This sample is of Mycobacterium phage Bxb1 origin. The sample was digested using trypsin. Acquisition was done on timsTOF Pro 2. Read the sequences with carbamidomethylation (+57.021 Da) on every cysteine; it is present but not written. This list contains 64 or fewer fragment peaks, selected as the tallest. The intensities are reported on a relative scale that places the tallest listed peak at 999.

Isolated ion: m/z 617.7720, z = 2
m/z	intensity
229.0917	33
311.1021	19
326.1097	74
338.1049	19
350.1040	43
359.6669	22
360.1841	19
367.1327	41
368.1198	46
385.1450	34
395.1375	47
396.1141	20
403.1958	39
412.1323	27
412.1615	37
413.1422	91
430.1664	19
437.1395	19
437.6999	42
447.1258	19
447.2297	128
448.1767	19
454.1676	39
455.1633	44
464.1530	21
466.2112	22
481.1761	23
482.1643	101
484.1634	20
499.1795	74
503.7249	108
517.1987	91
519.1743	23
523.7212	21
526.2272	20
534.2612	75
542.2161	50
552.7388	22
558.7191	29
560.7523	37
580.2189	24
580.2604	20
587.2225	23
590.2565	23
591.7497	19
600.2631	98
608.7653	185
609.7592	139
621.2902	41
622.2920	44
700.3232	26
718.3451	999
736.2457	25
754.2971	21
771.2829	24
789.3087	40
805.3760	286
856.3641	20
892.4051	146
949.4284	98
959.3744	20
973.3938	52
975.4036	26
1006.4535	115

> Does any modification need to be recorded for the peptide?
No, nothing to report.

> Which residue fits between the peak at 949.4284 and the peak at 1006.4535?
Taking the difference yields 57.0251, in agreement with glycine (G), residue mass 57.0215.

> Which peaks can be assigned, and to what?
447.2297 -> y(4); 534.2612 -> y(5) +S; 621.2902 -> y(6) +S; 718.3451 -> y(7) +P; 805.3760 -> y(8) +S; 403.1958 -> y(8)^2; 892.4051 -> y(9) +S; 949.4284 -> y(10) +G; 1006.4535 -> y(11) +G; 503.7249 -> y(11)^2; 560.7523 -> y(12)^2 +N; 229.0917 -> b(3) +GGN; 430.1664 -> b(6) +GGS; 517.1987 -> b(7) +S; 973.3938 -> b(12); 437.6999 -> y(9)-H2O^2; 466.2112 -> y(10)-H2O^2; 580.2604 -> y(13)-H2O^2; 326.1097 -> b(5)-NH3; 413.1422 -> b(6)-NH3; 771.2829 -> b(10)-NH3; 608.7653 -> parent-H2O^2

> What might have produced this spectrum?
GGNGGSSPSSGQSR
Match probability: 0.99

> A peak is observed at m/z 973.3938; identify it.
m/z 973.3938 is identified as b(12), representing the first 12 residues (GGNGGSSPSSGQ), charge 1+.